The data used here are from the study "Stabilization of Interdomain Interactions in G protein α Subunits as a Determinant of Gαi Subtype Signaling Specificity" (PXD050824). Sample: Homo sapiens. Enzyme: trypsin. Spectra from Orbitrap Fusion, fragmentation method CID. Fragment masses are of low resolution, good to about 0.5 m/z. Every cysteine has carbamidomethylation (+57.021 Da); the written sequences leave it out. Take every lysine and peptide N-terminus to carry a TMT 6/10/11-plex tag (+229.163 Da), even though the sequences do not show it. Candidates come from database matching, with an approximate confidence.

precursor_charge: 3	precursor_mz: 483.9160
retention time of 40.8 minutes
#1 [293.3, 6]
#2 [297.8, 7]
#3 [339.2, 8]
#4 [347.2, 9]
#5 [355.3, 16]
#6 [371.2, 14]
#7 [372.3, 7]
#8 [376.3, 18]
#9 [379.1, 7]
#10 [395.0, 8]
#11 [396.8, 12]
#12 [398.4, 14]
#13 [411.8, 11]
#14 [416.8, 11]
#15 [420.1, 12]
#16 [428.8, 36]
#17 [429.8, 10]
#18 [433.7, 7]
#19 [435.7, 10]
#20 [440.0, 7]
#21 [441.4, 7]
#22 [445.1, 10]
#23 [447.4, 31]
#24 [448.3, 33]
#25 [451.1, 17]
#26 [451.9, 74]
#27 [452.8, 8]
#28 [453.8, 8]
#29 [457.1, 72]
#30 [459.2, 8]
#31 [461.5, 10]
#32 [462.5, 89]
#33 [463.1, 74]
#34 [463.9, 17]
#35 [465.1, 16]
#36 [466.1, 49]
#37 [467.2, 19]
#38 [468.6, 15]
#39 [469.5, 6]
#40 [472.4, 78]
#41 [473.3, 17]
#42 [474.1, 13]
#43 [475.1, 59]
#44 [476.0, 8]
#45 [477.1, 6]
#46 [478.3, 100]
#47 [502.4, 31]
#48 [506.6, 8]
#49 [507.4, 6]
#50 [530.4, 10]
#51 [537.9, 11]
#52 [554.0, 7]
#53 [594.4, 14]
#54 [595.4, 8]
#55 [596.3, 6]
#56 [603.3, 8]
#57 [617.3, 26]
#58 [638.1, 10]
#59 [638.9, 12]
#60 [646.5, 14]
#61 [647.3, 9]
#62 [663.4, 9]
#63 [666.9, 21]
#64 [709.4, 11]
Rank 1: HNNNM(ox)M(ox)AK [90%]
PTMs: oxidation on M5 and oxidation on M6
Calculated monoisotopic mass: 1448.7270 Da
Error: -0.6 ppm
Matched intensity: 20%
Backbone bonds with an ion: 4 of 7
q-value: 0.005
From protein: Cytospin-B (SPECC1, Q5M775)
Protein positions: 528-535
Taxon: Homo sapiens
Observed mass: 1448.726 Da
Explained peaks: 297.8 is y3^2, 339.2 is a1, 355.3 is b4^2, 371.2 is y4^2, 376.3 is y1, 447.4 is y2, 478.3 is prec-H2O^3, 502.4 is b6^2, 537.9 is b7^2, 594.4 is y3, 709.4 is b4